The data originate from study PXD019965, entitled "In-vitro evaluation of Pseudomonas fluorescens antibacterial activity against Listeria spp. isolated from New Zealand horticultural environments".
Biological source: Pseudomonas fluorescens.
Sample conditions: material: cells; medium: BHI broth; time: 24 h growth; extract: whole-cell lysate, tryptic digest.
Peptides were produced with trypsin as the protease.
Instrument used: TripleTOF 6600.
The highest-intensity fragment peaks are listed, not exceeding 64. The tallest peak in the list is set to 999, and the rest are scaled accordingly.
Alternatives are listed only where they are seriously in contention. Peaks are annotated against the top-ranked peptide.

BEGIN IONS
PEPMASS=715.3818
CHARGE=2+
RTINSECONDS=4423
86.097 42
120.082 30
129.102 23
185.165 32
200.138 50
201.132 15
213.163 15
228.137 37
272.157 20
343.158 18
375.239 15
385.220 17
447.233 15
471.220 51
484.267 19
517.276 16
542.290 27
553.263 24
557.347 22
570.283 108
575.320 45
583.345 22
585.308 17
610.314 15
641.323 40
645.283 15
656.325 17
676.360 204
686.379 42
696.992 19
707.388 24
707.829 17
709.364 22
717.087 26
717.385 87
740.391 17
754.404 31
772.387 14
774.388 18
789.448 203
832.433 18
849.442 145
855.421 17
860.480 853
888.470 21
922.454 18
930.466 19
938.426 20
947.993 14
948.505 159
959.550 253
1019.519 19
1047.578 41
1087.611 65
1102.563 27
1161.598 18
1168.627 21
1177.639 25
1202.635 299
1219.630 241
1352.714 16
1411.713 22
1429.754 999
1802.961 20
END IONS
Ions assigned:
  375.239 y3
  575.320 y5
  676.360 y6
  789.448 y7
  860.480 y8
  959.550 y9
  1087.611 y10
  1202.635 y11
  228.137 b2
  343.158 b3
  471.220 b4
  570.283 b5
  641.323 b6
  754.404 b7
  1168.627 b11
  553.263 b5-NH3
  200.138 a2
  542.290 a5
  1429.754 parent
  272.157 internal AIS
  86.097 imm L/I
Call: NLDQVALTEAISR (prob. 99%)
Modified residues: none
Chemical formula: C60H104N18O22
Calculated mass: 1428.7573 Da
Precursor error: -5.7 ppm
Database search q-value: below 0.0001
Protein: 3-dehydroquinate synthase (aroB, C3KAI3)
Location: 207-219